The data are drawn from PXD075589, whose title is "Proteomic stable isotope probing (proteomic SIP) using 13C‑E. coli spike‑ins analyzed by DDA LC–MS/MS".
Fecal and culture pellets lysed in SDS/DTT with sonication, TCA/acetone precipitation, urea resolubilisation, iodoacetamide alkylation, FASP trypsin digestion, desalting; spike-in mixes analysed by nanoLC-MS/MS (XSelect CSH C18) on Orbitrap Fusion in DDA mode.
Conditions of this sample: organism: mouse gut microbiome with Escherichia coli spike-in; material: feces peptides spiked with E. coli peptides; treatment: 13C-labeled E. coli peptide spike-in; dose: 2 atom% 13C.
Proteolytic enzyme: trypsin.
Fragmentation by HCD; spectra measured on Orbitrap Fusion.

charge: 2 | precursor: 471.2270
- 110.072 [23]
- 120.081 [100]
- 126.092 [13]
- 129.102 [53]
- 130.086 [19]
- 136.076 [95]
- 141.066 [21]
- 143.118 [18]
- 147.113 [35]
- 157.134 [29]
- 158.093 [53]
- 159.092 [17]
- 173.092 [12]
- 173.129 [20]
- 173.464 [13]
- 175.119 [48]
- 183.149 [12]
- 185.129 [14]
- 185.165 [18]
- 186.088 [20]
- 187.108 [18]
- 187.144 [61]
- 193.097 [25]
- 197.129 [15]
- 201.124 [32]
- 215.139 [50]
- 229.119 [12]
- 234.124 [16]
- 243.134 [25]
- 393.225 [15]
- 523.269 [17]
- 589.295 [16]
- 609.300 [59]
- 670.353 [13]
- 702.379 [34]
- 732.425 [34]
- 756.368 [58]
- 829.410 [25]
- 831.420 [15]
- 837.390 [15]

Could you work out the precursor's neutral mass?
940.439 Da, found by subtracting 1.00728 from the m/z and multiplying the difference by 2.

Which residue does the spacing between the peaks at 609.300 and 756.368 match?
The interval measures 147.068 and matches phenylalanine (F), residue mass 147.068.

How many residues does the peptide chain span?
A total of 8 residues.

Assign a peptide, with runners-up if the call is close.
NAFSEAFR
Chance of being right: 99%

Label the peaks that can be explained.
ion	m/z
imm F	120.081
y5+	609.300
y6+	756.368
a2+	158.093
y1+	175.119
b2+	186.088
y3+	393.225

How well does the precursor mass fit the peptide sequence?
The calculated m/z comes out at 471.2274, for an error of -0.9 ppm.

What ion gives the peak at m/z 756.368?
The identity of the m/z 756.368 peak is y6+: the last 6 residues (FSEAFR), charge 1+.

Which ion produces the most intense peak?
m/z: 120.081 | Ion: imm F | Description: the immonium ion of phenylalanine

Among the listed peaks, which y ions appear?
y1, y3, y5 and y6.